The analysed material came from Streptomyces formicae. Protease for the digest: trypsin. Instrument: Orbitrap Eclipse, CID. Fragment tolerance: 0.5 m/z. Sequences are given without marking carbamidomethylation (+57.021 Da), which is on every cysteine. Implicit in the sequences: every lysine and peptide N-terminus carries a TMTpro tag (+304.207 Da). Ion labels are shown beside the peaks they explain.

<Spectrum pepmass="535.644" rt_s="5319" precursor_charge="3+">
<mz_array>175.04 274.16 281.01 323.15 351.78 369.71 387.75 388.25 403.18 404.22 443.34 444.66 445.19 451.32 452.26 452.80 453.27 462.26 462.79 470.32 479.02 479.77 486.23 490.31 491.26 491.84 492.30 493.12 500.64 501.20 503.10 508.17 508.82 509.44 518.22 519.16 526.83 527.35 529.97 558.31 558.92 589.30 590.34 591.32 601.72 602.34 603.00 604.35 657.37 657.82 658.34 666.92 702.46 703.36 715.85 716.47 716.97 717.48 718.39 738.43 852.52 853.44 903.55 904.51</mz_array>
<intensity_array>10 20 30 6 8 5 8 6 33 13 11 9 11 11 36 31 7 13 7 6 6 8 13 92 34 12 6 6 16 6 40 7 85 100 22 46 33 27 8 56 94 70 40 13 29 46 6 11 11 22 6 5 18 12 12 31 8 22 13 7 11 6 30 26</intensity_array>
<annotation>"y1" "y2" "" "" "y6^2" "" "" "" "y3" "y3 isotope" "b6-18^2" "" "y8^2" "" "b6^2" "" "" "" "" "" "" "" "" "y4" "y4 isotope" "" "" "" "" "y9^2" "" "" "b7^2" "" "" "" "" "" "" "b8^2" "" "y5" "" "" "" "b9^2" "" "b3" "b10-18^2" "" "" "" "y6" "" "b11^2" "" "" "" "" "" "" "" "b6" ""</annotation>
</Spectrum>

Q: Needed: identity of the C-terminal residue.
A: That is arginine (R).

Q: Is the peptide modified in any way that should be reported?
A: None to report.

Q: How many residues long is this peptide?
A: The peptide is 12 residues long.

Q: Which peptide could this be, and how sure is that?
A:
1. ELGLGELVSEVR | firm

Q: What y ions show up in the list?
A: y1, y2, y3, y4, y5, y6, y8 and y9.

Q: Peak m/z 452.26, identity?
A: Ion: b6^2. m/z: 452.26. Corresponds to the first 6 residues (ELGLGE), charge 2+.

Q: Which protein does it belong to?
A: YbaK/aminoacyl-tRNA synthetase-associated domain-containing protein (KY5_3358, A0A291QA28), residues 18 to 29.